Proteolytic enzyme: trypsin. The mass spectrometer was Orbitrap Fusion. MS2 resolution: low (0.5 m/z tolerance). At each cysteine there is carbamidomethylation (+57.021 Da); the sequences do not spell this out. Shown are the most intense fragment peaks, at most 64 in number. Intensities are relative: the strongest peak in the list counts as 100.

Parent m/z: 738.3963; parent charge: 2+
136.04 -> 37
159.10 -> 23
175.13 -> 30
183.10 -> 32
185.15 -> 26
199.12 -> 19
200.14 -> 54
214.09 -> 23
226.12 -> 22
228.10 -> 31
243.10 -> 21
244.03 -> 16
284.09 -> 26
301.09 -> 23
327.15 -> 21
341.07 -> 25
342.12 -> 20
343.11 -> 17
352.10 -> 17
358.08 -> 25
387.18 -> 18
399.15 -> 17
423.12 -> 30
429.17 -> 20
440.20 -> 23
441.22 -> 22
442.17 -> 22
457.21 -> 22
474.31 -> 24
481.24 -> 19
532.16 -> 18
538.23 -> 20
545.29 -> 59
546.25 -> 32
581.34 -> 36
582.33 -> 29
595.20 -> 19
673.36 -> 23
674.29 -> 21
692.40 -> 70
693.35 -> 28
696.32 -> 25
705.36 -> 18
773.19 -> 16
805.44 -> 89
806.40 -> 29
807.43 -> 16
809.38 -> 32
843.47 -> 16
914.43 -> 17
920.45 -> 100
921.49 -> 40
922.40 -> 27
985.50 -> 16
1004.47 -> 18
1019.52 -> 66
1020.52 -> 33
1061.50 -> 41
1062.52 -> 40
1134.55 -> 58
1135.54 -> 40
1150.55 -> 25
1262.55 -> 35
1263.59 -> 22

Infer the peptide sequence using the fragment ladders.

The precursor at m/z 738.3963 with charge 2+ has a neutral mass of 1474.778 Da.

y ions in order from the C-terminus, measured from water plus a proton (19.018):
y1 175.13: +156.11 = R
y3 387.18: +212.05 = tentatively D + P, or L/I + V, order unknown
y4 474.31: +87.13 = S
y5 545.29: +70.98 = A
y6 692.40: +147.11 = F
y7 805.44: +113.04 = L/I
y8 920.45: +115.01 = D
y9 1019.52: +99.07 = V
y10 1134.55: +115.03 = D
y11 1262.55: +128.00 = K/Q
Between the last y ion and the whole peptide (MH+): 213.24 = tentatively G + R, or N + V, order unknown

The b ions, taken from the N-terminus, build up from a proton (1.007):
b2 214.09: +213.08 = tentatively G + R, or N + V, order unknown
b3 342.12: +128.03 = K/Q

Putting the steps together: (213.08 Da)(K/Q)DVDLFAS(212.05 Da)R. This is not a full sequence. L stands for leucine or isoleucine, which have the same mass.

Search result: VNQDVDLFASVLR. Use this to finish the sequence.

VN accounts for the 213.08 gap (calc. 213.111).
VL accounts for the 212.05 gap (calc. 212.152).
The peptide's calculated mass is 1474.778 Da.

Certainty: high
Fragment matches:
m/z 175.13: y1
m/z 387.18: y3
m/z 474.31: y4
m/z 545.29: y5
m/z 692.40: y6
m/z 805.44: y7
m/z 920.45: y8
m/z 1019.52: y9
m/z 1134.55: y10
m/z 1262.55: y11
m/z 214.09: b2
m/z 342.12: b3
m/z 440.20: b4-NH3
m/z 538.23: b5-H2O
m/z 914.43: b8-NH3
m/z 985.50: b9-NH3
m/z 429.17: a4
m/z 457.21: b4 or y4-NH3
m/z 693.35: y6 isotope
m/z 806.40: y7 isotope
m/z 921.49: y8 isotope
m/z 1020.52: y9 isotope
m/z 1135.54: y10 isotope
m/z 1263.59: y11 isotope